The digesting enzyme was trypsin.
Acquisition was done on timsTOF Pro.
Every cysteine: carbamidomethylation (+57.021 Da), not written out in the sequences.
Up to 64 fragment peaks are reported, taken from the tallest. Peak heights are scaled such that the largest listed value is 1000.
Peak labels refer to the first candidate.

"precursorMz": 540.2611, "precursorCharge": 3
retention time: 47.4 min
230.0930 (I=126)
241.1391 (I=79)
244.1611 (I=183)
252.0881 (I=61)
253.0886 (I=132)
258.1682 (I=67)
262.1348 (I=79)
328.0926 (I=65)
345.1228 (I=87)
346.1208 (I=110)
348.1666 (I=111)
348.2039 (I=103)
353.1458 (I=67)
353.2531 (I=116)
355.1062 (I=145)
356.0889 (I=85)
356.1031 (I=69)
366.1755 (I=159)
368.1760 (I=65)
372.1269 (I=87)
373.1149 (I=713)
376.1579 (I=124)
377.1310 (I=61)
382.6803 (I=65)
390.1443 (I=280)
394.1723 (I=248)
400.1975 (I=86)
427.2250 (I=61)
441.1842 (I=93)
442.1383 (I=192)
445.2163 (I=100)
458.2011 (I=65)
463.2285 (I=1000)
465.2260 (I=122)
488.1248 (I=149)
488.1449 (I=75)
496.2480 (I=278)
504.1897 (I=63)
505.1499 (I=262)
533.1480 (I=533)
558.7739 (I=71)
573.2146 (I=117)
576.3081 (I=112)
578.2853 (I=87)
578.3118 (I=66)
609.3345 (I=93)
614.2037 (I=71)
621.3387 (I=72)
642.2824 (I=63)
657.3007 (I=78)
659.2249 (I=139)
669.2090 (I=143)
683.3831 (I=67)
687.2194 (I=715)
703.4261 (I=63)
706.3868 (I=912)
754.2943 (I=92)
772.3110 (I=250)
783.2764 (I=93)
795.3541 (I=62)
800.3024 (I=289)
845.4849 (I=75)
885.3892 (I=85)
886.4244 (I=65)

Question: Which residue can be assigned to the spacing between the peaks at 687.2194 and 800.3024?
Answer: The spacing of 113.0830 matches leucine or isoleucine (L/I), whose residue mass is 113.0841.

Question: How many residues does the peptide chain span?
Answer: The peptide is 14 residues long.

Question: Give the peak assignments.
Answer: 230.0930 [a2]; 244.1611 [y2]; 345.1228 [a3]; 348.2039 [internal PLH]; 355.1062 [b3-H2O]; 366.1755 [internal LHD]; 373.1149 [b3]; 463.2285 [internal PLHD]; 496.2480 [y4]; 505.1499 [a4]; 533.1480 [b4]; 609.3345 [y5]; 659.2249 [a6]; 669.2090 [b6-H2O]; 687.2194 [b6]; 706.3868 [y6]; 772.3110 [a7]; 800.3024 [b7]

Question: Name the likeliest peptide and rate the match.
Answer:
* CPDCPGLLPLHDPK	0.99

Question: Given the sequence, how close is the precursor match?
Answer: The theoretical m/z is 540.2621, which gives an error of -1.8 ppm.

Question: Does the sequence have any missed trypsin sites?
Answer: No, none.

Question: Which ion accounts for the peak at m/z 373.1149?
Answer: The peak at m/z 373.1149 belongs to b3, i.e. the first 3 residues (CPD), charge 1+.

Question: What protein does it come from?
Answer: Antihemorrhagic factor cHLP-B-like (ahsg1, A0A8C2HXW1, Cyprinus carpio), residues 147 to 160 (not unique: other genes encoding it, 2).